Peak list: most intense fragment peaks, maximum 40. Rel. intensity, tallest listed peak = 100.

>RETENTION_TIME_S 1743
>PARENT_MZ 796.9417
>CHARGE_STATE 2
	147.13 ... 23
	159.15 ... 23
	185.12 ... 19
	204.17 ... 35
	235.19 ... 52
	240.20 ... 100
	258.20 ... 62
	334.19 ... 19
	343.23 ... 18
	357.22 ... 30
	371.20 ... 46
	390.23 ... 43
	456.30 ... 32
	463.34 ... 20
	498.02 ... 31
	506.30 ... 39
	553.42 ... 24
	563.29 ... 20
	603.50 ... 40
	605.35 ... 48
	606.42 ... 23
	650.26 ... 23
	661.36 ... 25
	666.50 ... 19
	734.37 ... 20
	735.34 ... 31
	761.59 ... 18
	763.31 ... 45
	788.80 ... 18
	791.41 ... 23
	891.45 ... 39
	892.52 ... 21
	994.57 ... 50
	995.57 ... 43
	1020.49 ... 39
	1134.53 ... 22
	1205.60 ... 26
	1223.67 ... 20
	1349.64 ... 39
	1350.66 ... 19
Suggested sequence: GSIIVEPHVTAVWGK
Reliability: firm
Competing matches: none found
Mods: none
Formula: C74H117N19O20
Monoisotopic mass: 1591.8722 Da
Explained intensity: 37%
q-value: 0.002
Species: Mus musculus
Observed mass: 1591.869 Da
Residues the ladder does not order: G1-I3, V5-E6, P7-V9, T10-V12
Identified fragments: 147.13: y1 | 204.17: y2 | 390.23: y3 | 661.36: y6 | 994.57: y9 | 498.02: y9^2 | 258.20: b3 | 371.20: b4 | 1205.60: y11-17 | 240.20: b3-18 | 343.23: a4 | 159.15: immonium W

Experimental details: The sample under study is from Mus musculus. Recorded for this sample: material: pancreatic cancer cells; genotype: wild type (parental); extract: cell surface biotinylation enrichment. The proteins were cleaved with trypsin. MS2 spectra: HCD, acquired on Orbitrap Fusion Lumos. The fragment scans are low resolution (about ±0.5 m/z).